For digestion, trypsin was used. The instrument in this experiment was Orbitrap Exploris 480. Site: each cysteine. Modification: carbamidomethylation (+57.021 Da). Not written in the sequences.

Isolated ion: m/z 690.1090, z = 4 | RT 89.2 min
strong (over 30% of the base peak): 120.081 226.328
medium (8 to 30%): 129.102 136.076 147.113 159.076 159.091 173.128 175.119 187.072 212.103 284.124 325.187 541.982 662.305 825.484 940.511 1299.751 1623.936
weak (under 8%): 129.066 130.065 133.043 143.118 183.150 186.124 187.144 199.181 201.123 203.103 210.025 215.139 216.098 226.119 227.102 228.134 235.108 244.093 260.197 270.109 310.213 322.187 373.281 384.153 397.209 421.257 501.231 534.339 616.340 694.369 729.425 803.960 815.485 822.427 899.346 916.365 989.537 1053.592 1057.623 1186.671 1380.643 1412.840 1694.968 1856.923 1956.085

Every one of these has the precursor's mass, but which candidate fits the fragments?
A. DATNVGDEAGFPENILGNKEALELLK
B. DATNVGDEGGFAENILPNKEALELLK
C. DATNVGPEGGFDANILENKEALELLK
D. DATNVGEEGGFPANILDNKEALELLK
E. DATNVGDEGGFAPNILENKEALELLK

E, i.e. DATNVGDEGGFAPNILENKEALELLK.

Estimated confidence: fairly high
Assigned peaks: 147.113 -> y1+, 260.197 -> y2+, 373.281 -> y3+, 187.144 -> y3++, 815.485 -> y7+, 1057.623 -> y9+, 1186.671 -> y10+, 1299.751 -> y11+, 1412.840 -> y12+, 1623.936 -> y14+, 541.982 -> y14+++, 1694.968 -> y15+, 1956.085 -> y18+, 187.072 -> b2+, 501.231 -> b5+, 916.365 -> b10+, 129.102 -> y1-H2O+, 803.960 -> y14-NH3++, 270.109 -> b3-H2O+, 384.153 -> b4-H2O+, 899.346 -> b10-NH3+, 159.076 -> a2+, 244.093 -> EGG internal, 325.187 -> PNI internal, 120.081 -> imm F